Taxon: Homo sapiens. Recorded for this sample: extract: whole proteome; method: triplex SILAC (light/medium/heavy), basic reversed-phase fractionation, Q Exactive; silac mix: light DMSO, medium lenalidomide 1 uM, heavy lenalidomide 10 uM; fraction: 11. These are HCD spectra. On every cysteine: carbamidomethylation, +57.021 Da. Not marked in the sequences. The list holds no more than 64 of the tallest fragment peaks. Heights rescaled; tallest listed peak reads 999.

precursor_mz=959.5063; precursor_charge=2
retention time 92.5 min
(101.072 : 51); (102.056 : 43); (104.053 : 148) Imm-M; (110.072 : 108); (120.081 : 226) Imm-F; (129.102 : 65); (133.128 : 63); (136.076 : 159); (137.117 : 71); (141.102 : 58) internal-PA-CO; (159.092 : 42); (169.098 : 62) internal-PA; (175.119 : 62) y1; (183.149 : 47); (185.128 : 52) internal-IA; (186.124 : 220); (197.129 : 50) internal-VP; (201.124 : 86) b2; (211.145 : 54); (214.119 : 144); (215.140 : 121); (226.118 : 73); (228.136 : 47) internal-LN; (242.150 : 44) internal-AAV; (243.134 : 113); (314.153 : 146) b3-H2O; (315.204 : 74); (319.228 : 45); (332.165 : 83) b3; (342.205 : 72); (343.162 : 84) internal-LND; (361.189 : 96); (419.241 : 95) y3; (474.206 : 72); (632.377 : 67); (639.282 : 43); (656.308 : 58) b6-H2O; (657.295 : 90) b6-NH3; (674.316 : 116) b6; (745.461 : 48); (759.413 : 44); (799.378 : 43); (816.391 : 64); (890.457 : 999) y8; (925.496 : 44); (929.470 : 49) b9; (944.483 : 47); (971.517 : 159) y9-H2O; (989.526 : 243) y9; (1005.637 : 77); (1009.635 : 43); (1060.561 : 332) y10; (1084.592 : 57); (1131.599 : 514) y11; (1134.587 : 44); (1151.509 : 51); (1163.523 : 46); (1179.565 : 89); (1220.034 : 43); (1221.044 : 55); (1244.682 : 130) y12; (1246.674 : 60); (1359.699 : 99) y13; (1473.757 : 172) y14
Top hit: LSMLNDIAAVPATAMPFR
Match probability: 99%
Mass error: +6.7 ppm | Taxon: Homo sapiens